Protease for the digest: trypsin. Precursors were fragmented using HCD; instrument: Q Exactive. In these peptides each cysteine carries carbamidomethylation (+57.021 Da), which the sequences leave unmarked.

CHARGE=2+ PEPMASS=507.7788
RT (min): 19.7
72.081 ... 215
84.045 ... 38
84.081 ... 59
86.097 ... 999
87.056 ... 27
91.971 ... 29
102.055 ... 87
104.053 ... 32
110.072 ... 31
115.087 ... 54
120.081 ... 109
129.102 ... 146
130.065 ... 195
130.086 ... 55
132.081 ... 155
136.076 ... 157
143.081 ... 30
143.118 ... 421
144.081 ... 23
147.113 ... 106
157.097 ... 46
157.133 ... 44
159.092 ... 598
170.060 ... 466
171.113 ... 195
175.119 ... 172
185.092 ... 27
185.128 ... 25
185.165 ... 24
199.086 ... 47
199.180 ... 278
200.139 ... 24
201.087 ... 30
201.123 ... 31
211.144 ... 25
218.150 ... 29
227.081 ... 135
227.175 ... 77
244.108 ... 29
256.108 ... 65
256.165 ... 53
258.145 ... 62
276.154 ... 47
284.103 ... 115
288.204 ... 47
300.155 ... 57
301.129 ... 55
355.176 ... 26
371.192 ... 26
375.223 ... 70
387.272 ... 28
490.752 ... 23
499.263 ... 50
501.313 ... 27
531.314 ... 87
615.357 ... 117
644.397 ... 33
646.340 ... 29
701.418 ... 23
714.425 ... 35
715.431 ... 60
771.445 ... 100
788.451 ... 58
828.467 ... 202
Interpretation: WGGVNNVLR
ID confidence: 99%
Formula: C45H71N15O12
Calculated mass: 1013.5407 Da
Mass error: +2.3 ppm
Observed mass: 1013.543 Da
Annotation: 86.097 = L/I immonium, 159.092 = W immonium, 72.081 = V immonium, 828.467 = y8, 175.119 = y1, 615.357 = y5, 771.445 = y7, 301.129 = b3, 499.263 = p-NH3^2, 288.204 = y2, 714.425 = y6, 244.108 = b2, 387.272 = y3, 501.313 = y4, 87.056 = N immonium